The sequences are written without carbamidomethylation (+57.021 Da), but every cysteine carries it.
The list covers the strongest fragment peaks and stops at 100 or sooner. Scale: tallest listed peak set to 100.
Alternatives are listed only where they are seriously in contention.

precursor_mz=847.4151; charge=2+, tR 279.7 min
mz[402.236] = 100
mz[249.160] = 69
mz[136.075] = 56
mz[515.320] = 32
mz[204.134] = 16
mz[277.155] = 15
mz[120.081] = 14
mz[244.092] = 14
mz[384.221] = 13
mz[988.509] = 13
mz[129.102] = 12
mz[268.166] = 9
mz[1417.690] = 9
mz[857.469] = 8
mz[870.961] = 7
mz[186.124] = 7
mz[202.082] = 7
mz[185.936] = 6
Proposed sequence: YIDQWMDQVLPTGK
Assignment confidence: highly likely, 90%
Elemental formula: C77H116N18O23S
Mass error: -1.5 ppm
Protein: AB hydrolase-1 domain-containing protein (TRIADDRAFT_64295, B3S950)
Residues whose order the peaks leave open: Y1-I2, D3-W5, D7-V9, P11-T12, G13-K14
Ions assigned:
* 204.134 = y2
* 402.236 = y4
* 515.320 = y5
* 857.469 = y8
* 988.509 = y9
* 1417.690 = y12
* 277.155 = b2
* 129.102 = y1-H2O
* 186.124 = y2-H2O
* 384.221 = y4-H2O
* 249.160 = a2
* 244.092 = int DQ
* 136.075 = Imm-Y

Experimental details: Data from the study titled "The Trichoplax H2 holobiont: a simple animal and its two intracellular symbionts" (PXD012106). Organism: Trichoplax sp. H2. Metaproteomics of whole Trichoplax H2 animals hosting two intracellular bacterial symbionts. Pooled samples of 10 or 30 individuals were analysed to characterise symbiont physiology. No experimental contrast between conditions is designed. The sample: material: whole animals. Protease for the digest: trypsin. Which instrument and fragmentation? Q Exactive and HCD.